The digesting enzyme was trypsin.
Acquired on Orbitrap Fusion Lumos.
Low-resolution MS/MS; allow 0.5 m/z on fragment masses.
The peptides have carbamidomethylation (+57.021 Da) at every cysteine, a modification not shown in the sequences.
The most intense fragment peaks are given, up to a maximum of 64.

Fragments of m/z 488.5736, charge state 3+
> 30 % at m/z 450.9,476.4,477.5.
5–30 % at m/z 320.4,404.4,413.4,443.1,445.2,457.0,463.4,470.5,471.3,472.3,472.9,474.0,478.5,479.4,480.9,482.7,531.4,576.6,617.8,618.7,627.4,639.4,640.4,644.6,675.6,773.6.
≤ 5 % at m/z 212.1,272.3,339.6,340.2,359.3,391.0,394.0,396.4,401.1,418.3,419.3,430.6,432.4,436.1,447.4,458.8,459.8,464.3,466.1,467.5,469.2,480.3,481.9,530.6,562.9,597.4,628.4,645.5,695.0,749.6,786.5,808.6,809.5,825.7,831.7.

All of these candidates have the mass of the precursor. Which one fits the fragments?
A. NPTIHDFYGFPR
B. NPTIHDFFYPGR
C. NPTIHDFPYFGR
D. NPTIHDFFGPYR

NPTIHDFYGFPR, candidate A.

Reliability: 99%
Annotation: 212.1 (b2); 404.4 (b7-H2O^2); 450.9 (y11^3 or y7^2); 476.4 (y4); 482.7 (p-H2O^3); 617.8 (y10-H2O^2); 639.4 (y5); 640.4 (y5 13C); 675.6 (y11^2); 786.5 (y6)